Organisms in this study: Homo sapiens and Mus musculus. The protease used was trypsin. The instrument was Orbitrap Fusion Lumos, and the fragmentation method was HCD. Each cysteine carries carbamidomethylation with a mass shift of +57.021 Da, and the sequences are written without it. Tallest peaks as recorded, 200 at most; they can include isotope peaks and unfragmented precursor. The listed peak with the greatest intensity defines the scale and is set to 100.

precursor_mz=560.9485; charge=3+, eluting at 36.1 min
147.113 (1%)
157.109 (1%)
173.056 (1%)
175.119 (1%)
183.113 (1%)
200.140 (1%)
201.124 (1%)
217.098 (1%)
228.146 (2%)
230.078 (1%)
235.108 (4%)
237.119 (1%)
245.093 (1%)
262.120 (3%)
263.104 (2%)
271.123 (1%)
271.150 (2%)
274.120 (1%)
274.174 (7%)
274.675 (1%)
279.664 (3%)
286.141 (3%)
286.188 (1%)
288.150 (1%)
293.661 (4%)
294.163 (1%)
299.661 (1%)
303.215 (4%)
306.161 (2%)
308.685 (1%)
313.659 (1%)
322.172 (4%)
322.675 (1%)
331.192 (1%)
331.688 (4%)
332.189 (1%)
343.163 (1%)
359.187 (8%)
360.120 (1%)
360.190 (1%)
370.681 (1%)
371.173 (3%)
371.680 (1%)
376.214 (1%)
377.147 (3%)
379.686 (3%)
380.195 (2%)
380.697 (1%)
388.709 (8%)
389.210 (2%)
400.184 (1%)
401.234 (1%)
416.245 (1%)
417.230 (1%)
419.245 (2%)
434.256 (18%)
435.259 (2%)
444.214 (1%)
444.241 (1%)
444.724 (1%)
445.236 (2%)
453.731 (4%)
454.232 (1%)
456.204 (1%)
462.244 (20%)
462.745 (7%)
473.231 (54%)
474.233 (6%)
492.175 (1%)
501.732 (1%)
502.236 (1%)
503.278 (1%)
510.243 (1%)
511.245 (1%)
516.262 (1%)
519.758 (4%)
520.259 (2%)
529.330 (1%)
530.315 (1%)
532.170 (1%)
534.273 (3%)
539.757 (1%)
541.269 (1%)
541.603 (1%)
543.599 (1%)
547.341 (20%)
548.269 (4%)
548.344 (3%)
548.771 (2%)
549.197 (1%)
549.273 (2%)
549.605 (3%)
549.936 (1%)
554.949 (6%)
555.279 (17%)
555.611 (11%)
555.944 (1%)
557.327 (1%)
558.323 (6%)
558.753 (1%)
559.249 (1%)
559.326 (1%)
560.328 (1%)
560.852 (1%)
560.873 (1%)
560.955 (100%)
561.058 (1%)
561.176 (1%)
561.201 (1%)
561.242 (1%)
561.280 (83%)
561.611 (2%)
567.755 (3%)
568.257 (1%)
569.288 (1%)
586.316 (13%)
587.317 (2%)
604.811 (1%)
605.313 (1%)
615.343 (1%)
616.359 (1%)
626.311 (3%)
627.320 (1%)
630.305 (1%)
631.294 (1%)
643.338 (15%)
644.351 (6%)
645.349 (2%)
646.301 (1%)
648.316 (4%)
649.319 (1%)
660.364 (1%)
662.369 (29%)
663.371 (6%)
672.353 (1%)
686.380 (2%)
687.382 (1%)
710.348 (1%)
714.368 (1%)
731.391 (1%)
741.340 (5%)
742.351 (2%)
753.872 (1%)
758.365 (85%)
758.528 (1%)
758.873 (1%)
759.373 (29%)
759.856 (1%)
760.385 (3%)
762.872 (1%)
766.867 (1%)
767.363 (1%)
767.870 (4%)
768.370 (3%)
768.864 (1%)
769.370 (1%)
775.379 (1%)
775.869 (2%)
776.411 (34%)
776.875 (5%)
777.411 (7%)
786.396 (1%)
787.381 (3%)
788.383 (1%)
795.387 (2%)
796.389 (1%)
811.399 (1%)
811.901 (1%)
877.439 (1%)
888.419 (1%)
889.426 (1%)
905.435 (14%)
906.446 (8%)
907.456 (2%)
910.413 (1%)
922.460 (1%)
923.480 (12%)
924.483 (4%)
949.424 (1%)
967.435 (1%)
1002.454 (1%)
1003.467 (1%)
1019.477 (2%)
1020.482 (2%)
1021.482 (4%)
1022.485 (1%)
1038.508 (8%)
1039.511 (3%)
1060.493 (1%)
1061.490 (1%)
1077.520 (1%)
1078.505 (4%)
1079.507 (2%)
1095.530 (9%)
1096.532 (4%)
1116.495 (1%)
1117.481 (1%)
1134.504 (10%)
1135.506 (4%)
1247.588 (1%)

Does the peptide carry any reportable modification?
No modification to report.

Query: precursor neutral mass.
The calculation (m/z − 1.00728) × 3 returns 1679.824 Da.

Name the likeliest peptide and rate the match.
RAMNLGDFNDIMRK (0.99)

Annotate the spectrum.
147.11 (y1+), 173.06 (GD internal), 228.15 (b2+), 230.08 (ND internal), 235.11 (DF-CO internal), 237.12 (b4++), 262.12 (FN internal), 263.10 (DF internal), 274.17 (y4++), 274.68 (y4++ isotope), 286.14 (LGD internal), 286.19 (y2-NH3+), 288.15 (MR internal), 293.66 (b5++), 294.16 (b5++ isotope), 303.22 (y2+), 313.66 (b6-NH3++), 322.17 (b6++), 322.68 (b6++ isotope), 331.19 (a3+), 331.69 (y5++), 332.19 (y5++ isotope), 343.16 (NDI internal), 359.19 (b3+), 360.19 (b3+ isotope), 370.68 (b7-H2O++), 371.17 (b7-NH3++), 377.15 (DFN internal), 379.69 (b7++), 380.20 (y6-NH3++), 380.70 (y6-NH3++ isotope), 388.71 (y6++), 389.21 (y6++ isotope), 400.18 (NLGD internal), 401.23 (IMR internal), 416.25 (y3-H2O+), 417.23 (y3-NH3+), 434.26 (y3+), 435.26 (y3+ isotope), 444.21 (b8-H2O++), 445.24 (a4+), 453.73 (y7-NH3++), 454.23 (y7-NH3++ isotope), 456.20 (b4-NH3+), 462.24 (y7++), 462.75 (y7++ isotope), 473.23 (b4+), 474.23 (b4+ isotope), 492.18 (DFND internal), 501.73 (b9-NH3++), 502.24 (b9-NH3++ isotope), 510.24 (b9++), 511.25 (y8-NH3++), 516.26 (DIMR internal), 519.76 (y8++), 520.26 (y8++ isotope), 529.33 (y4-H2O+), 530.32 (y4-NH3+), 539.76 (y9-NH3++), 547.34 (y4+), 548.27 (y9++), 548.34 (y4+ isotope), 548.77 (y9++ isotope), 554.95 (parent-H2O+++), 555.28 (parent-NH3+++), 555.61 (parent-NH3+++ isotope), 555.94 (parent-NH3+++ 2nd isotope), 558.32 (a5+), 558.75 (b10-H2O++), 559.33 (a5+ isotope), 560.33 (a5+ 2nd isotope), 560.96 (parent+++), 567.76 (b10++), 568.26 (b10++ isotope), 569.29 (b5-NH3+), 586.32 (b5+), 587.32 (b5+ isotope), 604.81 (y10++), 605.31 (y10++ isotope), 615.34 (a6+), 626.31 (b6-NH3+), 643.34 (b6+), 644.35 (y5-H2O+), 645.35 (y5-H2O+ isotope), 662.37 (y5+), 663.37 (y5+ isotope), 741.34 (b7-NH3+), 753.87 (y13-H2O++), 758.37 (b7+), 759.37 (b7+ isotope), 762.87 (y13++), 767.87 (b13++), 768.37 (b13++ isotope), 768.86 (b13++ 2nd isotope), 769.37 (b13++ 3rd isotope), 776.41 (y6+), 777.41 (y6+ isotope), 877.44 (a8+), 905.44 (b8+), 906.45 (b8+ isotope), 907.46 (b8+ 2nd isotope), 923.48 (y7+), 924.48 (y7+ isotope), 1002.45 (b9-NH3+), 1019.48 (b9+), 1020.48 (b9+ isotope), 1021.48 (y8-NH3+), 1022.49 (y8-NH3+ isotope), 1038.51 (y8+), 1039.51 (y8+ isotope), 1077.52 (y9-H2O+), 1078.51 (y9-NH3+), 1079.51 (y9-NH3+ isotope), 1095.53 (y9+), 1096.53 (y9+ isotope), 1116.50 (b10-H2O+), 1117.48 (b10-NH3+), 1134.50 (b10+), 1135.51 (b10+ isotope), 1247.59 (b11+)

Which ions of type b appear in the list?
b2, b3, b4, b5, b6, b7, b8, b9, b10, b11 and b13.

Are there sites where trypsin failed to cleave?
2 left uncut: after R1 and R13.

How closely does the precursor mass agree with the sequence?
The error is +0.1 ppm relative to the theoretical m/z of 560.9485.